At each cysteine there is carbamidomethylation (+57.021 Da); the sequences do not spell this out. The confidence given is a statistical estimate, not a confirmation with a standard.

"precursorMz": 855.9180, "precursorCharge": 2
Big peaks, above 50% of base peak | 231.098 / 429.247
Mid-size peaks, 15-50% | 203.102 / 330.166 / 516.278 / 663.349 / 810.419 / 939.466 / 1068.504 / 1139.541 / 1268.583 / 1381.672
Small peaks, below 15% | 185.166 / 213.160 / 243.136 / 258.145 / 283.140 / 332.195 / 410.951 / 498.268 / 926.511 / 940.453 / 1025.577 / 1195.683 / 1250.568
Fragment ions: {"int. VL-CO": 185.166, "a2": 203.102, "int. VL": 213.160, "b2": 231.098, "int. LE": 243.136, "y2-NH3": 258.145, "int. PGQ": 283.140, "b3": 330.166, "y3": 332.195, "y4": 429.247, "y5-H2O": 498.268, "y5": 516.278, "y6": 663.349, "y7": 810.419, "y8": 939.466, "y9": 1068.504, "y10": 1139.541, "y11-H2O": 1250.568, "y11": 1268.583, "y12": 1381.672}
Interpretation: TEVLEAEEFFSPGQK (prob. 99%)
Mods: none; Precursor error: +3.9 ppm; Intensity explained: 96%; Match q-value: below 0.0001; Neutral mass: 1709.821 Da

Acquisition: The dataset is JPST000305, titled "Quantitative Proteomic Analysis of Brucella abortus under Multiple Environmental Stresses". The specimen is from Brucella abortus. Sample conditions: strain: 104-M; material: cells. Protease for the digest: trypsin. The instrument used was Q Exactive.